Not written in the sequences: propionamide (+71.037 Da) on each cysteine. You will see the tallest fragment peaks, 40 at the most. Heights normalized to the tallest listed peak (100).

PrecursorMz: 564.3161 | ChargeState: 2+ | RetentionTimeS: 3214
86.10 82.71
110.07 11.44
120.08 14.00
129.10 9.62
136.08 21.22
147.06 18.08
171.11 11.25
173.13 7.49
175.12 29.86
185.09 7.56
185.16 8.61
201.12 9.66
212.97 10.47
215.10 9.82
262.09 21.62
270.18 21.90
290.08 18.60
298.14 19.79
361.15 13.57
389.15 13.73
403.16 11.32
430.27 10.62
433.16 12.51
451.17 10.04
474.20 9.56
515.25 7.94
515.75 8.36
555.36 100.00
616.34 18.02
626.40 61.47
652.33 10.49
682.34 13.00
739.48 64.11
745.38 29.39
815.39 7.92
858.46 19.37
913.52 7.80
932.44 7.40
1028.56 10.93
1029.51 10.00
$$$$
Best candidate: VN[Deamidated]CLAPGLIR (very high)
Chemical formula: C49H86N14O14S
Monoisotopic mass: 1126.6169 Da
Error: +0.7 ppm
Cleavages seen: 6 of 9
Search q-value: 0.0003
Source protein: Dehydrogenase/reductase SDR family member 4 (DHRS4, Q8SPU8)
Residues: 208-217
Protein's organism: Bos taurus
Precursor neutral mass: 1126.618 Da
Order taken from the database: P6-I9
Peak labels: imm L/I 86.10, int. GL 171.11, y1+ 175.12, b2+ 215.10, int. N[Deamidated]C-CO 262.09, int. N[Deamidated]C 290.08, a3+ 361.15, b3+ 389.15, int. N[Deamidated]CL 403.16, int. N[Deamidated]CLA 474.20, y5+ 555.36, y6+ 626.40, y7+ 739.48, y8+ 913.52, y9+ 1028.56

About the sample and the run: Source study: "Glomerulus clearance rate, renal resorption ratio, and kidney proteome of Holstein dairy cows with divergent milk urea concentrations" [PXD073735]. Derived from Bos taurus. Recorded for this sample: strain: German Holstein; material: kidney cortex and medulla; medium: total mixed ration, 15% crude protein. The proteins had been digested by trypsin. The mass spectrometer was Q Exactive HF.